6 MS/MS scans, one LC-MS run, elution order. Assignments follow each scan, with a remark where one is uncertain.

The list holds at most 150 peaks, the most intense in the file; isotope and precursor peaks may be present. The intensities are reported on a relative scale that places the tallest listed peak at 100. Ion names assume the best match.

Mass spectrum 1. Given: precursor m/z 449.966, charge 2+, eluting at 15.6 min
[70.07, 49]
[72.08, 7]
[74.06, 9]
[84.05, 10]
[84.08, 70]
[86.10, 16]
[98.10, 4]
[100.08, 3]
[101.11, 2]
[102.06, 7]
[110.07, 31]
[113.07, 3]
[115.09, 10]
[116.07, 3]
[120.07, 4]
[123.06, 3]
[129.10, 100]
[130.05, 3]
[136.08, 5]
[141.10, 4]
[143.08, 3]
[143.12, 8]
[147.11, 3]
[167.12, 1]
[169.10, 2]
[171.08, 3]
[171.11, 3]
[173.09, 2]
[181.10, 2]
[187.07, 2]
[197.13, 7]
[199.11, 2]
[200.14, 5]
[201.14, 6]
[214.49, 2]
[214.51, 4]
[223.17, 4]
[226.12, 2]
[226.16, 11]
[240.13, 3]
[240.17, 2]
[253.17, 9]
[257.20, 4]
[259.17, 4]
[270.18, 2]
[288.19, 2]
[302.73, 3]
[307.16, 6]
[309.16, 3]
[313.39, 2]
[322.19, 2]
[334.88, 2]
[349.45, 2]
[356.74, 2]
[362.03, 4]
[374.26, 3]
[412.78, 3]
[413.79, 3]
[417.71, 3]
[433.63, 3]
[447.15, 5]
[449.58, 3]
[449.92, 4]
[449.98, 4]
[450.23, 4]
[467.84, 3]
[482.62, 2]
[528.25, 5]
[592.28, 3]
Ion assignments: none made
Peptide: not identified

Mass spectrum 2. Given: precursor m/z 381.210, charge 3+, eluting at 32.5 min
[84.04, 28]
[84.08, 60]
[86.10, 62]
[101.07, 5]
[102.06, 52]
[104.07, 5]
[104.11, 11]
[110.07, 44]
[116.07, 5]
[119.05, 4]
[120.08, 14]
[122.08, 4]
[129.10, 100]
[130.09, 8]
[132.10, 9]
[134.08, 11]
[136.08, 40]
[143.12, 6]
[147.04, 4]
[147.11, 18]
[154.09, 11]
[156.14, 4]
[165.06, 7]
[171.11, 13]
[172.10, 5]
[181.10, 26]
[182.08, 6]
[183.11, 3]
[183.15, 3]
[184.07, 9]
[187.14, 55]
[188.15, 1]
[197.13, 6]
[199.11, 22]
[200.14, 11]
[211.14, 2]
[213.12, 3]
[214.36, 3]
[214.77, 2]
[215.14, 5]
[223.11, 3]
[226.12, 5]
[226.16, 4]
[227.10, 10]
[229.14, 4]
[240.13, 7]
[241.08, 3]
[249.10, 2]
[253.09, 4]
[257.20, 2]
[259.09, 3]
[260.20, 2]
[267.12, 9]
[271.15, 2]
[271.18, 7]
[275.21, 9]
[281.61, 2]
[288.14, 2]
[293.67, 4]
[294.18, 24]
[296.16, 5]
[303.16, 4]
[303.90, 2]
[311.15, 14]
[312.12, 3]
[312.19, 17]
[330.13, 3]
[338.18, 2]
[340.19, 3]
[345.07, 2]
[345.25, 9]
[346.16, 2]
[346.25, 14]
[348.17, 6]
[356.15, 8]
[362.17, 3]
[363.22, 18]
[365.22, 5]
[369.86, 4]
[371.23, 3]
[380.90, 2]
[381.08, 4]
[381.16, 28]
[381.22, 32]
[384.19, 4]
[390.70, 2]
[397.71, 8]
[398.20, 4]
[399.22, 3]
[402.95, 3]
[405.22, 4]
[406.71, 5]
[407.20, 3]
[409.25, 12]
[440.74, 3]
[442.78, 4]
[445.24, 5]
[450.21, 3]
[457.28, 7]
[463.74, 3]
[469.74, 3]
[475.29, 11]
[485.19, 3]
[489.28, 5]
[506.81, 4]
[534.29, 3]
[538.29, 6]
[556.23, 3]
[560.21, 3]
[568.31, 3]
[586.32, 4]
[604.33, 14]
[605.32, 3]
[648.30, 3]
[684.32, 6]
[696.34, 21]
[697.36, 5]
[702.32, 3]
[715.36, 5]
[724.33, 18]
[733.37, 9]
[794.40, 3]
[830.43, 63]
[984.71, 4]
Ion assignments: 147.11 y1 +K, 275.21 y2 +K, 346.25 y3 +A, 475.29 y4 +E, 604.33 y5 +E, 733.37 y6 +E, 830.43 y7 +P, 199.11 b2 +PT, 312.19 b3 +I, 409.25 b4 +P, 538.29 b5 +E, 129.10 y1-H2O, 130.09 y1-NH3, 257.20 y2-H2O, 457.28 y4-H2O, 229.14 y4-H2O^2+, 586.32 y5-H2O, 293.67 y5-H2O^2+, 715.36 y6-H2O, 406.71 y7-H2O^2+, 407.20 y7-NH3^2+, 181.10 b2-H2O, 294.18 b3-H2O, 171.11 a2, 312.12 EEA-H2O internal, 330.13 EEA internal, 340.19 IPE internal, 356.15 PEE internal, 485.19 PEEE internal, 556.23 PEEEA internal, 684.32 PEEEAK internal, 84.04 immonium E-H2O, 84.08 immonium K-NH3, 86.10 immonium L/I, 102.06 immonium E
Peptide: PTIPEEEAKK
P(correct): 99%
Modifications: none
Monoisotopic mass: 1140.6027 Da

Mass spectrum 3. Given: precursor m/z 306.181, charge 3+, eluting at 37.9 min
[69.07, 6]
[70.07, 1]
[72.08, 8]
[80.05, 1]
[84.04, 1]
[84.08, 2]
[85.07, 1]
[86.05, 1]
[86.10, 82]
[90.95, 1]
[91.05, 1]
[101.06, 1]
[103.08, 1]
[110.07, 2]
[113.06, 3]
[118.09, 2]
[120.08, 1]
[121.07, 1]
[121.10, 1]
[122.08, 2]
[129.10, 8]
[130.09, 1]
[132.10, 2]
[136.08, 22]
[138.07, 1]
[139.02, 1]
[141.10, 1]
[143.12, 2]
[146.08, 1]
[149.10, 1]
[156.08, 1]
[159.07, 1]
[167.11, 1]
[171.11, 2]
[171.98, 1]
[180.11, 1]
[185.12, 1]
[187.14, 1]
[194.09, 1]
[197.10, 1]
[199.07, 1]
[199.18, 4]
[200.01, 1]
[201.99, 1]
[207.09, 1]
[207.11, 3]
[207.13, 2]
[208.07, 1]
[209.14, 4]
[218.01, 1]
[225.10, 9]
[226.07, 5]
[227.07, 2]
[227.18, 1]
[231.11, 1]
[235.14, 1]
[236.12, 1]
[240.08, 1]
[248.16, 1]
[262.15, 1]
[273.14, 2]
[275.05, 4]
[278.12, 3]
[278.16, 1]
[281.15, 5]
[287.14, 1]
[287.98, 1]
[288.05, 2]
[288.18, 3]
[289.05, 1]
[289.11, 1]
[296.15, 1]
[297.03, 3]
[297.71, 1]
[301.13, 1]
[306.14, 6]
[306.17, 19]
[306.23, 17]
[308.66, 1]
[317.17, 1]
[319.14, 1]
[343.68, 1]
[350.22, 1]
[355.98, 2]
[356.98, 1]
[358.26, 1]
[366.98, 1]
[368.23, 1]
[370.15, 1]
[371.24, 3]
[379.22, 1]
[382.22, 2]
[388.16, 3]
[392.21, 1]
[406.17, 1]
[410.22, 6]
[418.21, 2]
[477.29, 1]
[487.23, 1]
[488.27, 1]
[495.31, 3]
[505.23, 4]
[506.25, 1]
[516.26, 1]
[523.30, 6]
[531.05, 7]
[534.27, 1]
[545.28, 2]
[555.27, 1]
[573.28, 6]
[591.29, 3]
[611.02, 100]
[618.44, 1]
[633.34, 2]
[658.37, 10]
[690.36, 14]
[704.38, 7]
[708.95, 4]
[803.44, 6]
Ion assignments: 118.09 y1 +V, 281.15 y2 +Y, 418.21 y3 +H, 633.34 y5 +KS, 317.17 y5^2+, 690.36 y6 +G, 803.44 y7 +L, 227.18 b2 +IL, 308.66 y5-NH3^2+, 199.18 a2, 370.15 SHY-H2O internal, 388.16 SHY internal, 410.22 GKSH internal, 516.26 KSHY internal, 72.08 immonium V, 84.08 immonium K-NH3, 86.10 immonium L/I, 110.07 immonium H, 136.08 immonium Y
Peptide: ILGKSHYV
P(correct): 99%
Modifications: none
Monoisotopic mass: 915.5178 Da

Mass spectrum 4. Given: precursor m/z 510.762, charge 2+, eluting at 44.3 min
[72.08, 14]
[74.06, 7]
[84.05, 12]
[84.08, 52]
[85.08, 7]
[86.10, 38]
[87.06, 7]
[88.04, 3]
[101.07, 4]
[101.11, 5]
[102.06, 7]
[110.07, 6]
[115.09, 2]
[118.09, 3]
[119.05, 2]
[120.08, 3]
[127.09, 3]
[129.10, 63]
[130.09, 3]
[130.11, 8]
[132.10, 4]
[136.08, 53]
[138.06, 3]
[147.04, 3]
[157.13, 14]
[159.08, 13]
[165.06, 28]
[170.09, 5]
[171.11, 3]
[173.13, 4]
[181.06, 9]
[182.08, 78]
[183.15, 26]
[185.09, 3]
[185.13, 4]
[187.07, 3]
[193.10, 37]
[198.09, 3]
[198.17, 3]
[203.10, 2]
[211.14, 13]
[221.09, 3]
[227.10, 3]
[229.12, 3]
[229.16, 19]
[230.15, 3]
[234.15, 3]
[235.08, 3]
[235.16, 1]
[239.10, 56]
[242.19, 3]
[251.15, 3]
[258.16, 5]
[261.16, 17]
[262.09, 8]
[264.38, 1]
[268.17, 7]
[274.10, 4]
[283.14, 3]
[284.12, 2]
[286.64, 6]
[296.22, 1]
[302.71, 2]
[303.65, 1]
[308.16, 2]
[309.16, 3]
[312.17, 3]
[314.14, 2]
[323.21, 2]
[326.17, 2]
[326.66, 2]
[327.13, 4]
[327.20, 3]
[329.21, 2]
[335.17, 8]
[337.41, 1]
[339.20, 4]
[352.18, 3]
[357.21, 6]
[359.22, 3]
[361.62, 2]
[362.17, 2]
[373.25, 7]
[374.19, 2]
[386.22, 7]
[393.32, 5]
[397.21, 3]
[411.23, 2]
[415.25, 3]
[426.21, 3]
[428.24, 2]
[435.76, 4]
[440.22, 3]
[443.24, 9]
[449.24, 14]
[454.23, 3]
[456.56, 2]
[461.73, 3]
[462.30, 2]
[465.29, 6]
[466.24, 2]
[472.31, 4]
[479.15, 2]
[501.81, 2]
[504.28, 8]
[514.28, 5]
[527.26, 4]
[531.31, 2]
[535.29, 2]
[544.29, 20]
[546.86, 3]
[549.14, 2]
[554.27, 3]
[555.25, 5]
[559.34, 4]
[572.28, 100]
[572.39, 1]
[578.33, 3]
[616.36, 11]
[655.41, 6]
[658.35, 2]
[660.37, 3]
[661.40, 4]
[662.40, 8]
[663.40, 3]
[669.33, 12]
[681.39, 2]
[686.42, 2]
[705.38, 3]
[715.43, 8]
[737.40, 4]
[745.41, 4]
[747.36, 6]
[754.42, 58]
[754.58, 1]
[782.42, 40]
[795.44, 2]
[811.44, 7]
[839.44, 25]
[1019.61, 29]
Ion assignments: none made
Peptide: not identified

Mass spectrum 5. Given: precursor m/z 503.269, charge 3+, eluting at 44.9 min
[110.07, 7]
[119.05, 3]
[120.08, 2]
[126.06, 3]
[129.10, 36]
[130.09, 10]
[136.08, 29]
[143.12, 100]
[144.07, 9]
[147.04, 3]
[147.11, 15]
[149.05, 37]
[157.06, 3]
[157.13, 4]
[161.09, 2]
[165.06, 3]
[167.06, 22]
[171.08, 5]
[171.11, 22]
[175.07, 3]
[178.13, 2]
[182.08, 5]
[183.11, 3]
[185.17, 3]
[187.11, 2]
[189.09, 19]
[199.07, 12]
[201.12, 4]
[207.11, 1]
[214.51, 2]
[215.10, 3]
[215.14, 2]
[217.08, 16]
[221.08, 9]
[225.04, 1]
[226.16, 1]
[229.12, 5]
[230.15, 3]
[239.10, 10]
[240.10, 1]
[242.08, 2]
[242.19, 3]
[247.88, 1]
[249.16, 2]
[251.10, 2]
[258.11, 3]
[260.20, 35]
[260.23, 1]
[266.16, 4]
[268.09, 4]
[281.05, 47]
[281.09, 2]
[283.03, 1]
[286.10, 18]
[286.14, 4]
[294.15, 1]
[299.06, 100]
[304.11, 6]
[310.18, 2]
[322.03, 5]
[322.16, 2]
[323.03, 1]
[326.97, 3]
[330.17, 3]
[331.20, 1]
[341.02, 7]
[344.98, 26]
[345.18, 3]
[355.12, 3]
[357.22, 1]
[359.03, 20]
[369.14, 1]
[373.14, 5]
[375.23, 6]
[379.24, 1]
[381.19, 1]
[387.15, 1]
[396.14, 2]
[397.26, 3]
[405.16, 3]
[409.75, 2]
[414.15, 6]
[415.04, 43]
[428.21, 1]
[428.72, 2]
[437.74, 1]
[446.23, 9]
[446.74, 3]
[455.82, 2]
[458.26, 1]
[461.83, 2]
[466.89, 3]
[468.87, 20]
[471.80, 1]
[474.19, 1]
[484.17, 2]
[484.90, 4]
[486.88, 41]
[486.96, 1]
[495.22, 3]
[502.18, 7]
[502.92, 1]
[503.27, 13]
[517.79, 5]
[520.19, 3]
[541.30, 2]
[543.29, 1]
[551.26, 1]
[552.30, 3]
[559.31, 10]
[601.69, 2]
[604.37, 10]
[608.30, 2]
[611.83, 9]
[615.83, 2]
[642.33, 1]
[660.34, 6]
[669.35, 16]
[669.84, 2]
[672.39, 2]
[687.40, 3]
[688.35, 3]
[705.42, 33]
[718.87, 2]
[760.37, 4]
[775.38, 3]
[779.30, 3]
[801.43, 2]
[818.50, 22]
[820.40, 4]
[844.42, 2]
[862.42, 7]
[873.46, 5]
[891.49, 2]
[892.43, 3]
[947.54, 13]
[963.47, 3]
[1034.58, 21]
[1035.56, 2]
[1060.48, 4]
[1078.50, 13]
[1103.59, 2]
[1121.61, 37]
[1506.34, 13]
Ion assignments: none made
Peptide: not identified

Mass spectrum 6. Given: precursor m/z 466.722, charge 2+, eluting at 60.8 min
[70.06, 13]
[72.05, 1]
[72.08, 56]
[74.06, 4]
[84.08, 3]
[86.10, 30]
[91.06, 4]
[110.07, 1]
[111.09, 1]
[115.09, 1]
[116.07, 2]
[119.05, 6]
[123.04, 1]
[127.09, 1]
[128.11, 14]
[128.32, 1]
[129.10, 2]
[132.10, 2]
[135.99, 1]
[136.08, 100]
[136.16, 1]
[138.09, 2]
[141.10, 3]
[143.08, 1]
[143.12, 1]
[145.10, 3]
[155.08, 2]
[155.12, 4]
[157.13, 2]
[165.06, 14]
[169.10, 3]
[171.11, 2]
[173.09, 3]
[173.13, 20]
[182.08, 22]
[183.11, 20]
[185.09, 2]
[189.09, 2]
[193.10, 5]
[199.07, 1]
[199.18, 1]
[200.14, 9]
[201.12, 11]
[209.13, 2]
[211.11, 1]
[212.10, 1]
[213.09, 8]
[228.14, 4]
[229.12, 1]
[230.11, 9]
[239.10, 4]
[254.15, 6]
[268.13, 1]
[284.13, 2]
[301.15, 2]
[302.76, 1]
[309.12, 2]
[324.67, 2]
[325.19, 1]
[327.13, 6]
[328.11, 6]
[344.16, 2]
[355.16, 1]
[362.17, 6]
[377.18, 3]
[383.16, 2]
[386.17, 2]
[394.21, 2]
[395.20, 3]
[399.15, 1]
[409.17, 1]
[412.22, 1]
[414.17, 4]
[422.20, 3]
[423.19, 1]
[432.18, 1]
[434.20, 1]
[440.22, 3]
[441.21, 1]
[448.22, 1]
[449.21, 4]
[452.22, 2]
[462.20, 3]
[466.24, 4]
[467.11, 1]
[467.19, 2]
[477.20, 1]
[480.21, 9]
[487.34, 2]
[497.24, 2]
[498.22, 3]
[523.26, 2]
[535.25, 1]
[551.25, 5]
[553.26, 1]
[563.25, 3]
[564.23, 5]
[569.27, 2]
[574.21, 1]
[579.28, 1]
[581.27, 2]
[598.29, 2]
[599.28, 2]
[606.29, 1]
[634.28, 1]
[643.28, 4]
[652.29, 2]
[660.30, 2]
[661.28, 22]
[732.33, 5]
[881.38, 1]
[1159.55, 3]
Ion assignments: none made
Peptide: not identified

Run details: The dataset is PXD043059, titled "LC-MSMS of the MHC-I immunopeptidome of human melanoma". organism=Homo sapiens. Conditions of this sample: extract: MHC class I immunoprecipitated peptides. No protease digestion was performed before the peptides were measured. These spectra were measured on orbitrap.